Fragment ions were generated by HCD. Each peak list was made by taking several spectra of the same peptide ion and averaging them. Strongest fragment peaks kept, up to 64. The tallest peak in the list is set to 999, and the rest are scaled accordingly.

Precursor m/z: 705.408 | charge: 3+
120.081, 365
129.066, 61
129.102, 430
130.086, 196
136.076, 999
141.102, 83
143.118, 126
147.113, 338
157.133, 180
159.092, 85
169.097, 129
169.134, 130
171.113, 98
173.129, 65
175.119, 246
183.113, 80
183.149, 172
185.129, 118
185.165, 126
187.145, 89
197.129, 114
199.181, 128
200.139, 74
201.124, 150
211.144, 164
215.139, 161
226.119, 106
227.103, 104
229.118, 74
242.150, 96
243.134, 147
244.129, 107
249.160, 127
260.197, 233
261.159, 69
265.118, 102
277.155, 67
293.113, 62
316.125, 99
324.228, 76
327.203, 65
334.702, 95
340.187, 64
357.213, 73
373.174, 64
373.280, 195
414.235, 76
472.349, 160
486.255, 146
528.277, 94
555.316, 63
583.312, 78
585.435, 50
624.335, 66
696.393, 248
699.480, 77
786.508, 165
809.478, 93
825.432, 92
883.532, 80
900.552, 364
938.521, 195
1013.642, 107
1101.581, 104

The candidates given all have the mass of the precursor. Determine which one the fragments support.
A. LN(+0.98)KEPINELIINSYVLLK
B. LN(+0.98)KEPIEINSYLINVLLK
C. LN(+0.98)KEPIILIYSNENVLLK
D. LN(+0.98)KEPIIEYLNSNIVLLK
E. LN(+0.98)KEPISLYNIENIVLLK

LN(+0.98)KEPIIEYLNSNIVLLK (D). Matching the b and y ions to the spectrum gives 10 for A, 13 for B, 11 for C, 18 for D and 12 for E.

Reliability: secure
Peak labels: [(147.113, "y1"), (260.197, "y2"), (373.280, "y3"), (187.145, "y3^2"), (472.349, "y4"), (585.435, "y5"), (699.480, "y6"), (786.508, "y7"), (900.552, "y8"), (1013.642, "y9"), (229.118, "b2"), (357.213, "b3"), (486.255, "b4"), (583.312, "b5"), (696.393, "b6"), (809.478, "b7"), (938.521, "b8"), (1101.581, "b9"), (129.102, "y1-H2O"), (130.086, "y1-NH3"), (883.532, "y8-NH3"), (340.187, "b3-NH3"), (201.124, "a2"), (555.316, "a5"), (183.149, "int. PI-CO"), (211.144, "int. PI"), (215.139, "int. IE-CO"), (227.103, "int. EP"), (243.134, "int. IE"), (244.129, "int. N(+0.98)K"), (249.160, "int. YL-CO"), (265.118, "int. EY-CO"), (277.155, "int. YL"), (293.113, "int. EY"), (316.125, "int. NSN"), (324.228, "int. PII"), (327.203, "int. NIV"), (373.174, "int. N(+0.98)KE"), (414.235, "int. SNIV"), (136.076, "Y immonium")]